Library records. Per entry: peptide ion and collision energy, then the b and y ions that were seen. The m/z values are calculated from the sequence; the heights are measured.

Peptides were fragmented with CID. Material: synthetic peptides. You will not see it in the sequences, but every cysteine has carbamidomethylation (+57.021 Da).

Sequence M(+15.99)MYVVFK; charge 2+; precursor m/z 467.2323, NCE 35
pic 147.113 / 6 = y1
pic 279.083 / 22 = b2
pic 294.181 / 34 = y2
pic 328.194 / 1 = y5^2
pic 393.250 / 27 = y3
pic 442.146 / 17 = b3
pic 492.318 / 27 = y4
pic 541.215 / 11 = b4
pic 640.283 / 13 = b5
pic 655.381 / 100 = y5
pic 786.422 / 14 = y6
pic 787.352 / 13 = b6

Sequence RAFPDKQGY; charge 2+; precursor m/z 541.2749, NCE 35
pic 182.081 / 10 = y1
pic 228.146 / 4 = b2
pic 239.103 / 5 = y2
pic 294.150 / 1 = b5^2
pic 354.172 / 1 = y6^2
pic 358.198 / 2 = b6^2
pic 367.161 / 15 = y3
pic 375.214 / 44 = b3
pic 422.227 / 30 = b7^2
pic 427.706 / 1 = y7^2
pic 450.738 / 30 = b8^2
pic 463.224 / 1 = y8^2
pic 472.267 / 3 = b4
pic 495.256 / 16 = y4
pic 587.294 / 55 = b5
pic 610.283 / 2 = y5
pic 707.336 / 16 = y6
pic 715.389 / 100 = b6
pic 843.447 / 8 = b7
pic 854.404 / 2 = y7
pic 900.469 / 1 = b8
pic 925.441 / 2 = y8

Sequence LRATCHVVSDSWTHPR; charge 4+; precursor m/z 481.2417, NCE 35
pic 137.082 / 1 = y3^3
pic 171.118 / 3 = b3^2
pic 175.119 / 7 = y1
pic 205.119 / 3 = y3^2
pic 247.127 / 2 = b6^3
pic 255.643 / 7 = y4^2
pic 270.192 / 2 = b2
pic 272.172 / 42 = y2
pic 280.150 / 1 = b7^3
pic 300.144 / 1 = y7^3
pic 301.658 / 1 = b5^2
pic 313.173 / 1 = b8^3
pic 329.154 / 2 = y8^3
pic 341.230 / 1 = b3
pic 342.183 / 1 = b9^3
pic 348.682 / 7 = y5^2
pic 362.177 / 2 = y9^3
pic 370.187 / 65 = b6^2
pic 380.526 / 3 = b10^3
pic 392.198 / 39 = y6^2
pic 395.200 / 4 = y10^3
pic 409.231 / 42 = y3
pic 409.536 / 42 = b11^3
pic 419.721 / 59 = b7^2
pic 440.886 / 7 = y11^3
pic 442.277 / 5 = b4
pic 449.712 / 12 = y7^2
pic 469.255 / 29 = b8^2
pic 493.228 / 26 = y8^2
pic 494.230 / 5 = y12^3
pic 505.245 / 2 = b13^3
pic 510.278 / 44 = y4
pic 512.771 / 8 = b9^2
pic 527.912 / 1 = y13^3
pic 542.762 / 100 = y9^2
pic 550.932 / 11 = b14^3
pic 570.285 / 56 = b10^2
pic 583.283 / 8 = b15^3
pic 592.296 / 49 = y10^2
pic 602.308 / 15 = b5
pic 603.625 / 6 = y15^3
pic 613.801 / 32 = b11^2
pic 660.826 / 4 = y11^2
pic 696.358 / 7 = y5
pic 706.841 / 8 = b12^2
pic 739.367 / 22 = b6
pic 757.364 / 6 = b13^2
pic 783.390 / 5 = y6
pic 791.365 / 1 = y13^2
pic 825.894 / 1 = b14^2
pic 826.884 / 1 = y14^2
pic 838.435 / 4 = b7
pic 874.420 / 1 = b15^2
pic 898.417 / 4 = y7
pic 937.504 / 3 = b8
pic 985.449 / 4 = y8
pic 1024.536 / 1 = b9
pic 1084.517 / 1 = y9
pic 1139.563 / 1 = b10
pic 1226.595 / 1 = b11
pic 1513.722 / 1 = b13

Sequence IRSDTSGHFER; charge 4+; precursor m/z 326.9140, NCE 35
pic 135.600 / 4 = b2^2
pic 175.119 / 4 = y1
pic 179.116 / 1 = b3^2
pic 196.768 / 1 = y4^3
pic 215.775 / 1 = y5^3
pic 226.119 / 7 = y3^2
pic 236.629 / 15 = b4^2
pic 244.786 / 5 = y6^3
pic 270.192 / 13 = b2
pic 278.468 / 15 = y7^3
pic 285.475 / 2 = b8^3
pic 287.153 / 27 = b5^2
pic 294.648 / 7 = y4^2
pic 304.162 / 4 = y2
pic 316.811 / 2 = y8^3
pic 323.159 / 1 = y5^2
pic 330.669 / 1 = b6^2
pic 345.821 / 9 = y9^3
pic 357.224 / 2 = b3
pic 359.180 / 5 = b7^2
pic 366.675 / 100 = y6^2
pic 377.512 / 2 = b10^3
pic 397.855 / 59 = y10^3
pic 417.199 / 37 = y7^2
pic 427.709 / 2 = b8^2
pic 451.230 / 11 = y3
pic 472.251 / 10 = b4
pic 474.712 / 2 = y8^2
pic 501.244 / 1 = b9^2
pic 518.228 / 7 = y9^2
pic 573.299 / 2 = b5
pic 588.289 / 1 = y4
pic 645.310 / 1 = y5
pic 732.342 / 1 = y6

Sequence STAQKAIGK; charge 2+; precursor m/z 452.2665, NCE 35
pic 147.113 / 6 = y1
pic 189.087 / 18 = b2
pic 204.134 / 33 = y2
pic 260.124 / 2 = b3
pic 294.161 / 1 = b6^2
pic 317.218 / 17 = y3
pic 322.708 / 3 = y6^2
pic 350.703 / 1 = b7^2
pic 358.227 / 100 = y7^2
pic 379.214 / 1 = b8^2
pic 388.183 / 35 = b4
pic 388.255 / 35 = y4
pic 408.751 / 27 = y8^2
pic 516.278 / 34 = b5
pic 516.350 / 34 = y5
pic 587.315 / 16 = b6
pic 644.409 / 27 = y6
pic 700.399 / 36 = b7
pic 715.446 / 64 = y7
pic 757.420 / 13 = b8
pic 816.494 / 1 = y8

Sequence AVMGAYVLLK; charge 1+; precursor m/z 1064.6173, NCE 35
pic 359.175 / 1 = b4
pic 373.281 / 15 = y3
pic 430.212 / 13 = b5
pic 472.349 / 26 = y4
pic 593.275 / 62 = b6
pic 635.413 / 36 = y5
pic 692.344 / 79 = b7
pic 706.450 / 69 = y6
pic 763.471 / 22 = y7
pic 805.428 / 100 = b8
pic 894.512 / 36 = y8
pic 918.512 / 52 = b9
pic 993.580 / 1 = y9

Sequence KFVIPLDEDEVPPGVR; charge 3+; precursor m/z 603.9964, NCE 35
pic 175.119 / 1 = y1
pic 214.634 / 1 = y4^2
pic 244.665 / 1 = b4^2
pic 263.161 / 27 = y5^2
pic 274.187 / 1 = y2
pic 276.171 / 1 = b2
pic 293.192 / 1 = b5^2
pic 312.695 / 3 = y6^2
pic 331.209 / 1 = y3
pic 375.239 / 2 = b3
pic 377.216 / 1 = y7^2
pic 407.247 / 1 = b7^2
pic 428.262 / 10 = y4
pic 434.730 / 1 = y8^2
pic 471.768 / 1 = b8^2
pic 488.323 / 31 = b4
pic 499.251 / 1 = y9^2
pic 525.314 / 100 = y5
pic 529.282 / 3 = b9^2
pic 556.765 / 1 = y10^2
pic 585.376 / 34 = b5
pic 593.803 / 13 = b10^2
pic 624.383 / 9 = y6
pic 643.337 / 92 = b11^2
pic 661.833 / 15 = y12^2
pic 691.864 / 3 = b12^2
pic 698.460 / 1 = b6
pic 718.375 / 1 = y13^2
pic 740.390 / 1 = b13^2
pic 753.425 / 2 = y7
pic 767.909 / 1 = y14^2
pic 768.901 / 1 = b14^2
pic 813.487 / 2 = b7
pic 818.435 / 1 = b15^2
pic 841.443 / 1 = y15^2
pic 868.452 / 1 = y8
pic 942.529 / 1 = b8
pic 997.495 / 1 = y9
pic 1057.556 / 1 = b9
pic 1112.522 / 1 = y10
pic 1186.599 / 5 = b10
pic 1285.667 / 10 = b11
pic 1322.659 / 1 = y12

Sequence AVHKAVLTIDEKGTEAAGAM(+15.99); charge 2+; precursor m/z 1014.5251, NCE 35
pic 294.112 / 1 = y3
pic 308.172 / 2 = b3
pic 365.149 / 4 = y4
pic 436.186 / 11 = y5
pic 436.267 / 11 = b4
pic 507.304 / 8 = b5
pic 565.229 / 1 = y6
pic 589.332 / 1 = b11^2
pic 606.372 / 21 = b6
pic 653.380 / 1 = b12^2
pic 666.276 / 1 = y7
pic 681.891 / 1 = b13^2
pic 711.843 / 1 = y14^2
pic 719.456 / 29 = b7
pic 723.298 / 5 = y8
pic 732.414 / 1 = b14^2
pic 761.377 / 1 = y15^2
pic 796.895 / 3 = y16^2
pic 796.936 / 3 = b15^2
pic 820.504 / 14 = b8
pic 832.454 / 6 = b16^2
pic 851.393 / 7 = y9
pic 860.943 / 8 = y17^2
pic 867.973 / 44 = b17^2
pic 896.484 / 18 = b18^2
pic 929.472 / 14 = y18^2
pic 932.002 / 100 = b19^2
pic 933.588 / 50 = b9
pic 979.007 / 1 = y19^2
pic 980.435 / 32 = y10
pic 1048.615 / 26 = b10
pic 1095.462 / 26 = y11
pic 1177.658 / 8 = b11
pic 1208.546 / 13 = y12
pic 1305.753 / 9 = b12
pic 1309.594 / 26 = y13
pic 1362.774 / 2 = b13
pic 1422.678 / 17 = y14
pic 1463.822 / 5 = b14
pic 1521.746 / 7 = y15
pic 1592.784 / 17 = y16
pic 1592.864 / 17 = b15
pic 1663.901 / 8 = b16
pic 1720.879 / 2 = y17
pic 1734.938 / 4 = b17
pic 1791.960 / 1 = b18
pic 1862.997 / 1 = b19

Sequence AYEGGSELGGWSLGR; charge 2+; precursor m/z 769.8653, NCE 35
pic 232.140 / 7 = y2
pic 235.108 / 4 = b2
pic 345.224 / 8 = y3
pic 364.150 / 4 = b3
pic 421.172 / 2 = b4
pic 423.235 / 1 = y8^2
pic 432.257 / 43 = y4
pic 478.193 / 2 = b5
pic 487.756 / 1 = y9^2
pic 531.272 / 1 = y10^2
pic 565.225 / 3 = b6
pic 588.294 / 2 = y12^2
pic 618.336 / 14 = y5
pic 652.815 / 32 = y13^2
pic 675.357 / 31 = y6
pic 694.268 / 11 = b7
pic 732.379 / 100 = y7
pic 734.347 / 7 = y14^2
pic 807.352 / 22 = b8
pic 845.463 / 44 = y8
pic 864.373 / 9 = b9
pic 921.395 / 7 = b10
pic 974.505 / 19 = y9
pic 1061.537 / 14 = y10
pic 1107.474 / 20 = b11
pic 1118.559 / 11 = y11
pic 1175.580 / 36 = y12
pic 1194.506 / 6 = b12
pic 1304.623 / 9 = y13
pic 1307.590 / 9 = b13
pic 1364.612 / 3 = b14

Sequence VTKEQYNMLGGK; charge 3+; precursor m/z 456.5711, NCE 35
pic 147.113 / 1 = y1
pic 201.123 / 9 = b2
pic 204.134 / 1 = y2
pic 253.144 / 1 = y5^2
pic 261.156 / 8 = y3
pic 293.663 / 1 = b5^2
pic 310.165 / 2 = y6^2
pic 329.218 / 1 = b3
pic 374.240 / 13 = y4
pic 375.195 / 6 = b6^2
pic 391.697 / 3 = y7^2
pic 432.217 / 4 = b7^2
pic 497.737 / 2 = b8^2
pic 505.280 / 11 = y5
pic 520.247 / 1 = y9^2
pic 554.279 / 3 = b9^2
pic 582.790 / 1 = b10^2
pic 584.295 / 41 = y10^2
pic 586.320 / 4 = b5
pic 611.300 / 1 = b11^2
pic 619.323 / 9 = y6
pic 634.819 / 100 = y11^2
pic 749.383 / 2 = b6
pic 782.387 / 2 = y7
pic 863.426 / 1 = b7
pic 910.445 / 1 = y8
pic 994.466 / 1 = b8
pic 1039.488 / 1 = y9